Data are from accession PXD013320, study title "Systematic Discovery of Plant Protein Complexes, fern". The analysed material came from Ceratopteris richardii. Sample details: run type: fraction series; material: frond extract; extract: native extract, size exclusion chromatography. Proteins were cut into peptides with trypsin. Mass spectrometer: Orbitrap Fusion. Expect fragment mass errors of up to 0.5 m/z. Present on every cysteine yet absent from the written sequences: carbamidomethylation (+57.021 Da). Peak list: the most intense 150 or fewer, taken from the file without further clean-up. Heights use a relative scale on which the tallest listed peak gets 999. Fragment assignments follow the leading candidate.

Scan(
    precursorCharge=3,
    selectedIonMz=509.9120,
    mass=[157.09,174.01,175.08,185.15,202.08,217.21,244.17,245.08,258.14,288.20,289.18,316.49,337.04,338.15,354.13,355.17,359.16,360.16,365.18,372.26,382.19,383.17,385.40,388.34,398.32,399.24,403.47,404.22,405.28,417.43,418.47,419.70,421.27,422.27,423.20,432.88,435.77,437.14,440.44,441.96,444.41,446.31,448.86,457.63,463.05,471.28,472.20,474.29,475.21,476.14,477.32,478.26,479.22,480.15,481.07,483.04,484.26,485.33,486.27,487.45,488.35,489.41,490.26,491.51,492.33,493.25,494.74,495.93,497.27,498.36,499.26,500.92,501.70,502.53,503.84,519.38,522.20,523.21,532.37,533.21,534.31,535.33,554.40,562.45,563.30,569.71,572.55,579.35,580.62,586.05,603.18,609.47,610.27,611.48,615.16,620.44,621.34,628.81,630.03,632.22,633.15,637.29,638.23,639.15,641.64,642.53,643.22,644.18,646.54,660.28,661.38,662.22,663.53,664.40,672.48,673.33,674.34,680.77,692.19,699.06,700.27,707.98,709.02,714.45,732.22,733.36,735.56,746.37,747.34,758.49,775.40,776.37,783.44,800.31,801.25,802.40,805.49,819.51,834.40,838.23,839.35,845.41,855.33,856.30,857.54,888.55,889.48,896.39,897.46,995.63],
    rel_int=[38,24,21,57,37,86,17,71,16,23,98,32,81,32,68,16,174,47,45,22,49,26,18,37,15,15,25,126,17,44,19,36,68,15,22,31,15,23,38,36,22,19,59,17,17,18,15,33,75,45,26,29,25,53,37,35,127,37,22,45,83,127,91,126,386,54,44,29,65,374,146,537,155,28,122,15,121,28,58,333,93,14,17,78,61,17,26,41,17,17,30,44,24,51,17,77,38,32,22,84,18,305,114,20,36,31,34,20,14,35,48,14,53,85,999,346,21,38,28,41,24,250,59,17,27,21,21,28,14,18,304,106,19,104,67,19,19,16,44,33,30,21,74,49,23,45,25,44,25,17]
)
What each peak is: y2 289.18, y3 404.22, y4 533.21, y5 632.22, y6 746.37, y8(2+) 503.84, y11(2+) 672.48, y12(2+) 707.98, b2 185.15, b5 522.20, b8 896.39, b9(2+) 498.36, b9-H2O(2+) 489.41, y3 M+1 405.28, b5 M+1 523.21, y4 M+1 534.31, y5 M+1 633.15, y6 M+1 747.34, b8 M+1 897.46
Best hit: LASIHMENVEDNR - 99%
Modifications: none
Error: -0.4 ppm
Bond coverage: 8 of 12
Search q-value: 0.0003
Observed mass: 1526.714 Da
Order not fixed by the main ion series: S3-H5, M6-E7, N12-R13